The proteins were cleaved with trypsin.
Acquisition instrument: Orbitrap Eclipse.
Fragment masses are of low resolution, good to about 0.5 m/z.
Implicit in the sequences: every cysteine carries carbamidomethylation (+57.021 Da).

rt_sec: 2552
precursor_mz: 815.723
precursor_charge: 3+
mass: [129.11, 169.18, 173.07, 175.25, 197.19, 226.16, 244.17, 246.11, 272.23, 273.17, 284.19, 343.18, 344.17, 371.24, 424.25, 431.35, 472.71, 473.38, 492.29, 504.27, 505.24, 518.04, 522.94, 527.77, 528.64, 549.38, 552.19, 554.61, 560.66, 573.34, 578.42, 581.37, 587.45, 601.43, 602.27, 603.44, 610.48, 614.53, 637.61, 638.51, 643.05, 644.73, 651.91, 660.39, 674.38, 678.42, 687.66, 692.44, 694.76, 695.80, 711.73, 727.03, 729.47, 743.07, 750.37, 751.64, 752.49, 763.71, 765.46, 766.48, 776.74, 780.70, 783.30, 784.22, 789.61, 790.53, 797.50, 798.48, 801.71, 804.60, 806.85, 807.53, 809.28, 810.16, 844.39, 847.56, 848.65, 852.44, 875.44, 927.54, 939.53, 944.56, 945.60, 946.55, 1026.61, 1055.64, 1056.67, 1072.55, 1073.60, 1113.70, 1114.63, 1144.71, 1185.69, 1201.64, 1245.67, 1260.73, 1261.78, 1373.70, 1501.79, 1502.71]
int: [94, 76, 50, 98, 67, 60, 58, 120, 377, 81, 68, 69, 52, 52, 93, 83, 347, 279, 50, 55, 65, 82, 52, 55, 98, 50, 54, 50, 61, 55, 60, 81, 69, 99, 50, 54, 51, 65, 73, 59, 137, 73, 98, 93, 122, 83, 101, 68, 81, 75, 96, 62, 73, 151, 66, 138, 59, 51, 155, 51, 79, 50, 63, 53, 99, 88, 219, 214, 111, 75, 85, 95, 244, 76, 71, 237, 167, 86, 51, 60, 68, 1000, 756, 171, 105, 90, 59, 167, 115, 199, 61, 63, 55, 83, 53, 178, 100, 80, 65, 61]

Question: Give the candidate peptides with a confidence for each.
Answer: DGNKKGEDVEETAQPPFVEEAR (confident, 99%)

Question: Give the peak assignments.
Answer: 944.56 -> y_8, 945.60 -> y_8 iso1, 272.23 -> b_5^2+, 472.71 -> y_8^2+ or b_9^2+, 847.56 -> y_7, 1072.55 -> y_9 or b_10, 643.05 -> b_12-H2O^2+, 246.11 -> y_2, 801.71 -> y_14^2+, 687.66 -> y_12^2+ or b_13^2+, 601.43 -> b_11^2+, 175.25 -> y_1, 651.91 -> b_12^2+, 424.25 -> y_7^2+, 1055.64 -> y_9-NH3 or b_10-NH3, 678.42 -> b_13-H2O^2+ or y_12-H2O^2+, 1201.64 -> b_11, 1373.70 -> y_12 or b_13, 729.47 -> b_7, 844.39 -> b_8, 750.37 -> y_6, 1501.79 -> b_14, 927.54 -> y_8-NH3, 504.27 -> y_4, 603.44 -> y_5, 173.07 -> b_2

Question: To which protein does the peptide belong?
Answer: Uncharacterized protein (TGME49_234270, S8GEH3), residues 1550 to 1571.